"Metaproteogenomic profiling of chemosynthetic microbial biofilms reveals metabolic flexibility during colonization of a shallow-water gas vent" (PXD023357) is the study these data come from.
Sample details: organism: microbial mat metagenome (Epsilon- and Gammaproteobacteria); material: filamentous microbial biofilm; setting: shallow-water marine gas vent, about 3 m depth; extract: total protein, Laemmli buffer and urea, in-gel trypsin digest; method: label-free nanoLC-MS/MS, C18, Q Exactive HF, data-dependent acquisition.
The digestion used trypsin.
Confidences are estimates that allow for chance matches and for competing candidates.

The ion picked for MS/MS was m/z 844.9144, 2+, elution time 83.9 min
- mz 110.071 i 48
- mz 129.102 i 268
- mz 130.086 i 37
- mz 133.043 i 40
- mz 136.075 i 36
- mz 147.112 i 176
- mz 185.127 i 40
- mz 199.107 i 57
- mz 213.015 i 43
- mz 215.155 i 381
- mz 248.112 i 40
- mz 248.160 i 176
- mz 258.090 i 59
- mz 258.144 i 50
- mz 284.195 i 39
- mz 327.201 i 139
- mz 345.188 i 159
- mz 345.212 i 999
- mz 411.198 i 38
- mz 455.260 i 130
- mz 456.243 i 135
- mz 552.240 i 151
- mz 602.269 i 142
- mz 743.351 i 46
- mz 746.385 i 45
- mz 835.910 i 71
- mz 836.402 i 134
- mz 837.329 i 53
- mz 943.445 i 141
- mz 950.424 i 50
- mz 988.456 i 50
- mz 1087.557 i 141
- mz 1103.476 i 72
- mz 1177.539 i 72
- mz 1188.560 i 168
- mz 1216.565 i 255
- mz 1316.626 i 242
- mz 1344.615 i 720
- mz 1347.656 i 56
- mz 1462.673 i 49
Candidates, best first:
1) TSRPC(cam)PPFC(cam)IQPTK | high
Mods: carbamidomethylation on C5 and carbamidomethylation on C9
Molecular formula: C73H117N21O21S2
Theoretical neutral mass: 1687.8174 Da
Mass error: -1.9 ppm
Backbone bonds with an ion: 8 of 13
Observed mass: 1687.814 Da
Ion assignments:
- mz 110.071 i 48 ann unknown
- mz 129.102 i 268 ann y(1)-H2O
- mz 130.086 i 37 ann y(1)-NH3
- mz 133.043 i 40 ann immonium C(cam)
- mz 136.075 i 36 ann unknown
- mz 147.112 i 176 ann y(1)
- mz 185.127 i 40 ann unknown
- mz 199.107 i 57 ann internal PT
- mz 213.015 i 43 ann unknown
- mz 215.155 i 381 ann unknown
- mz 248.112 i 40 ann unknown
- mz 248.160 i 176 ann y(2)
- mz 258.090 i 59 ann internal PC(cam)
- mz 258.144 i 50 ann unknown
- mz 284.195 i 39 ann unknown
- mz 327.201 i 139 ann y(3)-H2O
- mz 345.188 i 159 ann b(3)
- mz 345.212 i 999 ann y(3)
- mz 411.198 i 38 ann unknown
- mz 455.260 i 130 ann y(4)-H2O
- mz 456.243 i 135 ann y(4)-NH3
- mz 552.240 i 151 ann b(9)++
- mz 602.269 i 142 ann b(5)
- mz 743.351 i 46 ann internal PPFC(cam)IQ
- mz 746.385 i 45 ann y(6)
- mz 835.910 i 71 ann precursor-H2O++
- mz 836.402 i 134 ann precursor-NH3++
- mz 837.329 i 53 ann unknown
- mz 943.445 i 141 ann b(8)
- mz 950.424 i 50 ann unknown
- mz 988.456 i 50 ann unknown
- mz 1087.557 i 141 ann y(9)
- mz 1103.476 i 72 ann b(9)
- mz 1177.539 i 72 ann unknown
- mz 1188.560 i 168 ann a(10)
- mz 1216.565 i 255 ann b(10)
- mz 1316.626 i 242 ann a(11)
- mz 1344.615 i 720 ann b(11)
- mz 1347.656 i 56 ann unknown
- mz 1462.673 i 49 ann unknown